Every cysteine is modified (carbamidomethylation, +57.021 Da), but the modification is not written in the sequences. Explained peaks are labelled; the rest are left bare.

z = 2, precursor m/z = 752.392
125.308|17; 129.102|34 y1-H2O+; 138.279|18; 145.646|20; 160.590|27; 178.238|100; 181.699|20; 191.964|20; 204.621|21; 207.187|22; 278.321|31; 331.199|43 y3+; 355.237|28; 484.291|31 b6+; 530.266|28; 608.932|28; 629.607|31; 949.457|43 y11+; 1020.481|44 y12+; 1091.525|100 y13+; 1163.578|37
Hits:
- KAAAAAASASAASGSPSK - toss-up, 60%
Precursor neutral mass: 1502.769 Da

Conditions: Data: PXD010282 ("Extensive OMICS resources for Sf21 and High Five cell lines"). The study's record names Spodoptera frugiperda and Trichoplusia ni. Recorded for this sample: strain: High Five; material: cells; extract: tryptic peptides, high pH reversed-phase prefractionated; method: MaxQuant Andromeda peak list, HCD FTMS. Digestion of the proteins employed trypsin. The software merged each recognised isotope cluster into one peak at charge 1.